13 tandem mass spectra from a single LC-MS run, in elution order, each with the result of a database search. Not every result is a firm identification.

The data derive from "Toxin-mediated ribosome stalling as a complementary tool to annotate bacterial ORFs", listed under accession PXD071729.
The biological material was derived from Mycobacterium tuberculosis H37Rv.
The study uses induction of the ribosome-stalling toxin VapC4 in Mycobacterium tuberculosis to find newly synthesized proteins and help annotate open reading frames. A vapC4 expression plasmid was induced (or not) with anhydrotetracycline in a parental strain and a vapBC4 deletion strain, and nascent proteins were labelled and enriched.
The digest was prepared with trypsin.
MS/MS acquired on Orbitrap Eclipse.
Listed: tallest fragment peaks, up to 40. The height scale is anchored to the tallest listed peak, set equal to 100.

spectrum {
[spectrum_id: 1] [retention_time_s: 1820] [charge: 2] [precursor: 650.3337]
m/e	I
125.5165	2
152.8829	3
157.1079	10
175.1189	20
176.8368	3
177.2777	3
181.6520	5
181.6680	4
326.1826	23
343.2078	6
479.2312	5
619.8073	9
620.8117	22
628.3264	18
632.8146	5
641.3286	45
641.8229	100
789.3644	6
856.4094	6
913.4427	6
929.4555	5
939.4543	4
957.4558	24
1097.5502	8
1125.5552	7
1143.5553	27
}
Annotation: 641.82 (precursor-NH3^2), 641.33 (precursor-H2O^2), 1143.56 (y12), 957.46 (b10), 326.18 (y3-NH3), 175.12 (y1), 157.11 (y1-H2O), 1097.55 (a12), 1125.56 (b12), 856.41 (b9), 789.36 (y8), 343.21 (y3), 929.46 (a10), 479.23 (b10^2)
Possible peptides:
#1 RPGSIGGC[Carbamidomethyl]ATPAR [90%]
Elemental formula: C52H90N20O17S
Monoisotopic mass: 1298.6514 Da
Intensity explained: 77%
Source protein: Large ribosomal subunit protein uL3 (rplC, P9WH87)
Protein positions: 147-159
Protein's organism: Mycobacterium tuberculosis

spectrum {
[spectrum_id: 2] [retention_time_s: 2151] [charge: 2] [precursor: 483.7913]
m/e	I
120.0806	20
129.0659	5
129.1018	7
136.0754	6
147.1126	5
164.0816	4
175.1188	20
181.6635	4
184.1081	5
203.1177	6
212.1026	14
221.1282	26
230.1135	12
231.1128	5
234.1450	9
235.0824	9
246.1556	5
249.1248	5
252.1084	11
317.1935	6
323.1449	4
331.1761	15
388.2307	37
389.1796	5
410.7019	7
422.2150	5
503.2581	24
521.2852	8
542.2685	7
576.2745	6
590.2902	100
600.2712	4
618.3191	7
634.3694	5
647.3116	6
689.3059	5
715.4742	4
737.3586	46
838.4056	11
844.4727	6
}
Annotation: 252.11 (b2), 234.15 (y2), 235.08 (b2-NH3), 521.29 (b5), 129.10 (y1-H2O), 634.37 (b6), 147.11 (y1), 422.22 (b4), 715.47 (y7), 323.14 (b3)
Possible peptides:
#1 NHAVVLVSK [90%]
Elemental formula: C43H75N13O12
Monoisotopic mass: 965.5658 Da
Intensity explained: 14%
Source protein: Probable conserved integral membrane alanine and valine and leucine rich protein (Rv2690c, I6Y1H7)
Protein positions: 509-517
Protein's organism: Mycobacterium tuberculosis
Likely interfering peptide: GATFSDAAAR (2+), giving 129.07 (b2), 175.12 (y1), 230.11 (b3), 246.16 (y2), 317.19 (y3), 388.23 (y4), 503.26 (y5), 590.29 (y6), 737.36 (y7), 838.41 (y8)

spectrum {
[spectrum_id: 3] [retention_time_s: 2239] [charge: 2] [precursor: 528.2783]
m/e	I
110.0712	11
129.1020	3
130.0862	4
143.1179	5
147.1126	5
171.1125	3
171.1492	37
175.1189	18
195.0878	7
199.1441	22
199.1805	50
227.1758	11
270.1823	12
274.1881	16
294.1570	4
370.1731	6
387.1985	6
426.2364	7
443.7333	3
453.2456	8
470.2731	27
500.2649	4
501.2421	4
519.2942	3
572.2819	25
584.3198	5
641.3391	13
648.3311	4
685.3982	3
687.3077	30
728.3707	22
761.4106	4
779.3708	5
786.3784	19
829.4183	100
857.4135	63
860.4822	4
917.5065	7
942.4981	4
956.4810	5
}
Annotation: 857.41 (y8), 171.15 (a2), 687.31 (y6), 572.28 (y5), 199.14 (b2), 786.38 (y7), 175.12 (y1), 270.18 (b3), 370.17 (y3-NH3), 387.20 (y3), 143.12 (int VA-CO), 956.48 (y9), 501.24 (y4), 171.11 (int VA)
Possible peptides:
#1 VVAVDANPDR [99%]
Elemental formula: C44H74N14O16
Monoisotopic mass: 1054.5407 Da
Intensity explained: 43%
Source protein: Conserved protein (Rv0530, O06396)
Protein positions: 183-192
Protein's organism: Mycobacterium tuberculosis
Likely interfering peptide: HGVITSADVR (2+), giving 195.09 (b2), 274.19 (y2), 294.16 (b3), 648.33 (y6), 860.48 (y8), 917.51 (y9)

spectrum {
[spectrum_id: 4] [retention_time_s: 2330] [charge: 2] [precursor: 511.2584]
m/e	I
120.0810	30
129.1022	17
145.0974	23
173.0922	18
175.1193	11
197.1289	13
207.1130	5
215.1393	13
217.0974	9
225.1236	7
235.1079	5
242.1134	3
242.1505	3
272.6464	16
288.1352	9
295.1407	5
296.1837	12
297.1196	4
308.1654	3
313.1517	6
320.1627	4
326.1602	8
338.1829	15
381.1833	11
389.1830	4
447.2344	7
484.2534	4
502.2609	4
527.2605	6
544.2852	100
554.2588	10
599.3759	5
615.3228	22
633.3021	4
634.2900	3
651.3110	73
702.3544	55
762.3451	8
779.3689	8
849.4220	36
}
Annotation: 544.29 (y6), 702.35 (y8), 849.42 (y9), 120.08 (imm(F)), 145.10 (a2), 615.32 (y7), 173.09 (b2), 272.65 (y6^2), 175.12 (y1), 217.10 (int FS-H2O), 447.23 (y5), 527.26 (y6-NH3), 313.15 (int SAPG), 207.11 (int FS-CO), 235.11 (int FS), 389.18 (b4-H2O), 320.16 (b3), 308.17 (y7^2)
Possible peptides:
#1 TAFSAPGGGTR [99%]
Elemental formula: C43H68N14O15
Monoisotopic mass: 1020.4989 Da
Intensity explained: 60%
Source protein: Conserved protein (Rv2314c, P71898)
Protein positions: 253-263
Protein's organism: Mycobacterium tuberculosis

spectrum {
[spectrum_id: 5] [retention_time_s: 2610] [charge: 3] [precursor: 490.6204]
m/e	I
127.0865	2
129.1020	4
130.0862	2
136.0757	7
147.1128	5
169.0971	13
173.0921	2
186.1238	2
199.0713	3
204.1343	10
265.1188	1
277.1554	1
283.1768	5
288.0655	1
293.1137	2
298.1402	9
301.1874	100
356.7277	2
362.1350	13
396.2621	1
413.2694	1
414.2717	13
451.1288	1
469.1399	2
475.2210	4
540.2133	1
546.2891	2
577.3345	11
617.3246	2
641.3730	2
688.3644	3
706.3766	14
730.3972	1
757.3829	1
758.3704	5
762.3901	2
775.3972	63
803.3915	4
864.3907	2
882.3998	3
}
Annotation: 147.11 (y1), 129.10 (y1-H2O), 641.37 (b5), 130.09 (y1-NH3), 617.32 (y6), 546.29 (y5), 127.09 (b2-NH3^2)
Possible peptides:
#1 IRKQDVLAAAEQK [90%]
Elemental formula: C63H112N20O20
Monoisotopic mass: 1468.8362 Da
Intensity explained: 6%
Source protein: Dihydrolipoyllysine-residue acetyltransferase component of pyruvate dehydrogenase complex (dlaT, P9WIS7)
Protein positions: 271-283
Protein's organism: Mycobacterium tuberculosis

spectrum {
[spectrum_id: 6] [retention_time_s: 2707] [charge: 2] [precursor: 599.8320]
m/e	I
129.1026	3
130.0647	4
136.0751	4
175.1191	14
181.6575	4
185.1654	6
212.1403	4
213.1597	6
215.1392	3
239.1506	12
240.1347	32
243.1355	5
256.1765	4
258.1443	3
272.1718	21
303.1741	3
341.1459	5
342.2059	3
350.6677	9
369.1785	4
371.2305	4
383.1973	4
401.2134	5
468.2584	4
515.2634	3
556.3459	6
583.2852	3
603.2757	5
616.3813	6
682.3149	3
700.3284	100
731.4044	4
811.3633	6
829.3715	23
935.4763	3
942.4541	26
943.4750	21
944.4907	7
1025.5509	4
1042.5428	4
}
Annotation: 943.48 (y9), 175.12 (y1), 239.15 (b2-NH3), 616.38 (y6), 383.20 (b7-H2O^2), 731.40 (y7), 468.26 (b4), 256.18 (b2), 583.29 (b5)
Possible peptides:
#1 VRPDDLSVAAR [90%]
Elemental formula: C50H87N17O17
Monoisotopic mass: 1197.6466 Da
Intensity explained: 18%
Source protein: Uncharacterized protein (Rv2474c, I6X4D6)
Protein positions: 63-73
Protein's organism: Mycobacterium tuberculosis
Likely interfering peptide: GTVLEPSDEPR (2+), giving 258.14 (b3), 272.17 (y2), 371.23 (b4), 401.21 (y3), 603.28 (y5), 700.33 (y6), 829.37 (y7), 942.45 (y8)

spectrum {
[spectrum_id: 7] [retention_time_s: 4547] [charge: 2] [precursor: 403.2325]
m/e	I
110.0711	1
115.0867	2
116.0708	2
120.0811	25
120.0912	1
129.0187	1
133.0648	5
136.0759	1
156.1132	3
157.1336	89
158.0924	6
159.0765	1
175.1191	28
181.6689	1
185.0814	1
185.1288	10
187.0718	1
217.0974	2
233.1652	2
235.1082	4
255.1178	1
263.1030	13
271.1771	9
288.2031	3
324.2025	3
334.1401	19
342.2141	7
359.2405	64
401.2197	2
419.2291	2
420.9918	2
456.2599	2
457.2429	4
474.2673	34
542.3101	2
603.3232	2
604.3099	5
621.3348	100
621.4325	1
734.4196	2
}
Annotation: 621.33 (y5), 157.13 (a2), 359.24 (y3), 474.27 (y4), 175.12 (y1), 120.08 (imm(F)), 334.14 (int FDA), 263.10 (int FD), 185.13 (b2), 271.18 (y2-NH3), 342.21 (y3-NH3), 158.09 (y1-NH3), 604.31 (y5-NH3), 235.11 (int FD-CO), 457.24 (y4-NH3), 288.20 (y2), 734.42 (y6), 603.32 (y5-H2O), 456.26 (y4-H2O), 159.08 (int DA-CO), 187.07 (int DA)
Possible peptides:
#1 AIFDALR [99%]
Elemental formula: C37H60N10O10
Monoisotopic mass: 804.4494 Da
Intensity explained: 93%
Source protein: UTP--glucose-1-phosphate uridylyltransferase (galU, O05576)
Protein positions: 225-231
Protein's organism: Mycobacterium tuberculosis

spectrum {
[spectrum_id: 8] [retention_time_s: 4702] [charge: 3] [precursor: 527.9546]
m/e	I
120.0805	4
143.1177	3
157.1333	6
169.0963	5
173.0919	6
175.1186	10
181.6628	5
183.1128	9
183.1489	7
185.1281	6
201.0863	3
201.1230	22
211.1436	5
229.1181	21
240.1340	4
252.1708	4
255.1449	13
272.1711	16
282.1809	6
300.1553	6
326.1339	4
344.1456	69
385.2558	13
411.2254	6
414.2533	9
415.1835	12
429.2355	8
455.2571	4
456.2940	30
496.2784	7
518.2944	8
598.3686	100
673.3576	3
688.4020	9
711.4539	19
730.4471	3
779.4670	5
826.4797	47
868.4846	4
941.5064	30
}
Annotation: 201.12 (y2-NH3), 688.40 (y8), 518.29 (y6), 173.09 (a2), 411.23 (b4), 868.48 (y10-H2O), 201.09 (b2)
Possible peptides:
#1 AEPLAVDPTGLSAAAAK [90%]
Elemental formula: C69H116N18O24
Monoisotopic mass: 1580.8410 Da
Intensity explained: 10%
Source protein: ESX-1 secretion-associated protein EspJ (espJ, P9WJC3)
Protein positions: 2-18
Protein's organism: Mycobacterium tuberculosis
Likely interfering peptide: LDDLAAALPR (2+), giving 175.12 (y1), 229.12 (b2), 272.17 (y2), 344.15 (b3), 385.26 (y3), 456.29 (y4), 598.37 (y6), 711.45 (y7), 826.48 (y8), 941.51 (y9)

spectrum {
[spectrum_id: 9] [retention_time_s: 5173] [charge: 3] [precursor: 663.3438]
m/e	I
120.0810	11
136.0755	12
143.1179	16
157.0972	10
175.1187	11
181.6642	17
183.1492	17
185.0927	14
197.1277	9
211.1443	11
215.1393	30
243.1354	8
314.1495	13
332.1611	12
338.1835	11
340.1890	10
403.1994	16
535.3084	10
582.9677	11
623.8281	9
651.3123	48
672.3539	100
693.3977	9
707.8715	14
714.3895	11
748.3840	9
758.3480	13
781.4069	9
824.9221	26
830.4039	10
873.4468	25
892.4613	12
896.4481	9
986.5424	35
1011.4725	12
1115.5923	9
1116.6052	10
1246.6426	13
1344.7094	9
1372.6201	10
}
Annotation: 672.35 (y11^2), 651.31 (y5), 215.14 (a2), 824.92 (y14^2), 873.45 (y15^2), 183.15 (int IP-CO), 403.20 (int PSFA), 185.09 (int PS), 707.87 (y12^2), 1246.64 (y10), 314.15 (int PSF-H2O), 892.46 (y7), 136.08 (imm(Y)), 332.16 (int PSF), 175.12 (y1), 211.14 (int IP), 120.08 (imm(F)), 338.18 (y2), 340.19 (b3), 157.10 (int PS-CO), 623.83 (y10^2), 781.41 (y13^2), 693.40 (int PPKELQ), 243.14 (b2)
Possible peptides:
#1 EIPSFAPPKELQPSEYR [99%]
Elemental formula: C91H138N22O28
Monoisotopic mass: 1987.0051 Da
Intensity explained: 69%
Source protein: Probable succinate dehydrogenase [iron-sulfur subunit] (Succinic dehydrogenase) (Rv0247c, O53669)
Protein positions: 113-129
Protein's organism: Mycobacterium tuberculosis

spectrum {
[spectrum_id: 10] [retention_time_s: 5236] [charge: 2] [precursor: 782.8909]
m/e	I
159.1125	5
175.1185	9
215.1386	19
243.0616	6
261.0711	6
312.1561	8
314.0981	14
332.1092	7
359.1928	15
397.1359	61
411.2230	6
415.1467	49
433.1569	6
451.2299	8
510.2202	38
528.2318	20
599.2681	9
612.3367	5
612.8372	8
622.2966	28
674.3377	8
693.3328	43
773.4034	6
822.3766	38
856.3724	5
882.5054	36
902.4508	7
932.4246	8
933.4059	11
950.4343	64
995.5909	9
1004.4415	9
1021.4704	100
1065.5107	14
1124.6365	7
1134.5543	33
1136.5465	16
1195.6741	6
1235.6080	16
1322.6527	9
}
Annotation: 215.14 (a2), 1136.55 (y10), 1235.61 (y11), 359.19 (y3), 1065.51 (y9), 1322.65 (y12), 674.34 (y6), 312.16 (b3-H2O), 902.45 (y8), 773.40 (y7), 411.22 (b4-H2O)
Possible peptides:
#1 EISVAYEVLSDPDK [99%]
Elemental formula: C69H109N15O26
Monoisotopic mass: 1563.7668 Da
Intensity explained: 16%
Source protein: Chaperone protein DnaJ 2 (dnaJ2, P9WNV7)
Protein positions: 47-60
Protein's organism: Mycobacterium tuberculosis

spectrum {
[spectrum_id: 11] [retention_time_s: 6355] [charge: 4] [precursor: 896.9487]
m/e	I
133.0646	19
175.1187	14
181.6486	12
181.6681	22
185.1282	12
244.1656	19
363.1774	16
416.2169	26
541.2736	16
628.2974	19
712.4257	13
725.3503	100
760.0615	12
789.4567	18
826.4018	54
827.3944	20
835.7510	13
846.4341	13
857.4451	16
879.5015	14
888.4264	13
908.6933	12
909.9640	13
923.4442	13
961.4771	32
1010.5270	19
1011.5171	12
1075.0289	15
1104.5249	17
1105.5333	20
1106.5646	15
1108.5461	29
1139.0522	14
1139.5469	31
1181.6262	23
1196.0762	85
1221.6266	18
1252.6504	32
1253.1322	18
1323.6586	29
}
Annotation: 725.35 (y7), 1196.08 (b23^2), 826.40 (y8), 1139.55 (b22^2 isotope), 1323.66 (b26^2), 416.22 (y4), 628.30 (y6), 1010.53 (y10), 363.18 (y7^2), 541.27 (y11^2), 1139.05 (b22^2), 185.13 (b2)
Possible peptides:
#1 ALLDAGLLHGDC[Carbamidomethyl]LTVTGHTMAENLAAITPPDPDGK [90%]
Elemental formula: C154H250N42O52S2
Monoisotopic mass: 3583.7651 Da
Intensity explained: 46%
Source protein: Dihydroxy-acid dehydratase (ilvD, P9WKJ5)
Protein positions: 349-383
Protein's organism: Mycobacterium tuberculosis

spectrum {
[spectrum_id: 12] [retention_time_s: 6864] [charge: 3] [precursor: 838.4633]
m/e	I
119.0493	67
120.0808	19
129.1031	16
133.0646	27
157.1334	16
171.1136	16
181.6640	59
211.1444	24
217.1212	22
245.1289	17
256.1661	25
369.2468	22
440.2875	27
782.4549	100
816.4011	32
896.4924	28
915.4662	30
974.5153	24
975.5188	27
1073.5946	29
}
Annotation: 782.45 (y8), 915.47 (y17-H2O^2), 896.49 (y9), 440.29 (b5), 256.17 (b3), 369.25 (b4), 157.13 (a2)
Possible peptides:
#1 ALAIALIALPYYQDTNPPLAASAR [60%]

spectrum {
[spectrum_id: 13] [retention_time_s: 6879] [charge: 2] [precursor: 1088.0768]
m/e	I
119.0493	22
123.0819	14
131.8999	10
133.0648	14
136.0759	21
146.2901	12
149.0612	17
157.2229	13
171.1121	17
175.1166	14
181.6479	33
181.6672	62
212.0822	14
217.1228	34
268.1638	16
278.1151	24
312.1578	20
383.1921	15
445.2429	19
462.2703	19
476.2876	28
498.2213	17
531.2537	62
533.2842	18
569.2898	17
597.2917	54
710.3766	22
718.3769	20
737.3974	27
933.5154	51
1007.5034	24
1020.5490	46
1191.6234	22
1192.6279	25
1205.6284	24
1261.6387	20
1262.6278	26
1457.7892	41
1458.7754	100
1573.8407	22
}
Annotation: 531.25 (y5), 1457.79 (y14), 136.08 (imm(Y)), 1261.64 (y12), 718.38 (b7), 171.11 (b2), 175.12 (y1)
Possible peptides:
#1 LGYGLVDPVAALTFNIPSGDR [90%]
Elemental formula: C99H155N25O30
Monoisotopic mass: 2174.1372 Da
Intensity explained: 18%
Source protein: Mycosin-2 (mycP2, O05458)
Protein positions: 479-499
Protein's organism: Mycobacterium tuberculosis